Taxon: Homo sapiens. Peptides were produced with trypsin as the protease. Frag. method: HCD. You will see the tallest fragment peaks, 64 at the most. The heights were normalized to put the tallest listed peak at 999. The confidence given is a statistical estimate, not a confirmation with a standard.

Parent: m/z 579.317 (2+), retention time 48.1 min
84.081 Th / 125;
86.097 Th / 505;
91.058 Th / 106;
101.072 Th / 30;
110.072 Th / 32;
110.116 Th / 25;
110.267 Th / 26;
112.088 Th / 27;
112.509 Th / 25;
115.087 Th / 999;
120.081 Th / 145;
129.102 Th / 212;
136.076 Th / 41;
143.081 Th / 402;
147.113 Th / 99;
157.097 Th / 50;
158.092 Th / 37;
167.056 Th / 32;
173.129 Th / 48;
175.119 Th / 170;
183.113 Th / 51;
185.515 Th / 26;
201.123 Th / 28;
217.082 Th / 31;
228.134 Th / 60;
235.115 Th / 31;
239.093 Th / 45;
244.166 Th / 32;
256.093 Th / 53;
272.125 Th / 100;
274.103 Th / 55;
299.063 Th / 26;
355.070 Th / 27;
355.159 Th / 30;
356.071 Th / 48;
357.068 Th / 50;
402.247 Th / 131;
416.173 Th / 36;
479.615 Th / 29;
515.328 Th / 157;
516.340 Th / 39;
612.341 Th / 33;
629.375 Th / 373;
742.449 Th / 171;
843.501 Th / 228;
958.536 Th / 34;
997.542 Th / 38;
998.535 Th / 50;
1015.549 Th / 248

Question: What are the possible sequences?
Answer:
- [Carbamyl]-VGDTLNLNLR (almost certain)

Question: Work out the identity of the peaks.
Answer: {"86.097": "imm(L/I)", "112.088": "imm(R-NH3)", "115.087": "a1", "143.081": "b1", "158.092": "y1-NH3", "175.119": "y1", "217.082": "internal DT", "228.134": "internal LN", "256.093": "internal GDT-H2O", "274.103": "internal GDT", "402.247": "y3", "416.173": "b4", "515.328": "y4", "612.341": "y5-NH3", "629.375": "y5", "742.449": "y6", "843.501": "y7", "958.536": "y8", "997.542": "y9-H2O", "998.535": "y9-NH3", "1015.549": "y9"}

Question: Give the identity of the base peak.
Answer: The ion observed at m/z 115.087 is a1. It represents the first residue (V), charge 1+, minus CO.

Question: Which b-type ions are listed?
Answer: b1 and b4.

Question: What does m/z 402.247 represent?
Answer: m/z 402.247 corresponds to y3, i.e. the last 3 residues (NLR), charge 1+.